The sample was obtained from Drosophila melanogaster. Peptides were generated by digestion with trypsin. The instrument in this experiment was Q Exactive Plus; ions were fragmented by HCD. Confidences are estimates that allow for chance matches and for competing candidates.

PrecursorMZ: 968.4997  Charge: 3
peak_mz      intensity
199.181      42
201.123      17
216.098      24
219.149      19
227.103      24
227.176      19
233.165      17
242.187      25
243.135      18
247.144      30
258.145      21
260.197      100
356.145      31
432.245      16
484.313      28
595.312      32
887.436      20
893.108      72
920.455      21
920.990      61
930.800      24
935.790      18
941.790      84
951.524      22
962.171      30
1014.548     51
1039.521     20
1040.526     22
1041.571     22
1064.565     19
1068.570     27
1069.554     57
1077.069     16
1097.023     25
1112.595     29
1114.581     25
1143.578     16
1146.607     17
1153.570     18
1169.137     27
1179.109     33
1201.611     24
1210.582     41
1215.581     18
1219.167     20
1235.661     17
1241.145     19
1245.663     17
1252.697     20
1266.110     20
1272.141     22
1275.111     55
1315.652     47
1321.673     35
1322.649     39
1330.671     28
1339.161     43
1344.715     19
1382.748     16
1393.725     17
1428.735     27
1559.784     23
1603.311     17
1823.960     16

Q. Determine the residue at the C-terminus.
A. Residue: lysine (K).

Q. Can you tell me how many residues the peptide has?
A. 24 residues.

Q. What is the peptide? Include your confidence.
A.
1) ILKENLDFELEMLNSYEKVYGDIK: 99%

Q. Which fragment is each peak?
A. y2 (260.197) | y22^3+ (893.108) | y21^2+ (1275.111) | y11 (1315.652) | y22^2+ (1339.161) | a2 (199.181) | y20^2+ (1210.582) | b22^2+ (1322.649) | y5 (595.312) | b4 (484.313) | y12 (1428.735) | y18^2+ (1097.023) | y9 (1114.581) | y2-H2O (242.187) | y10 (1201.611) | y23^3+ (930.800) | y13 (1559.784) | y8 (951.524) | y17^2+ (1039.521) | y21-H2O^2+ (1266.110) | b11 (1344.715) | b2 (227.176) | y19^2+ (1153.570) | y4 (432.245)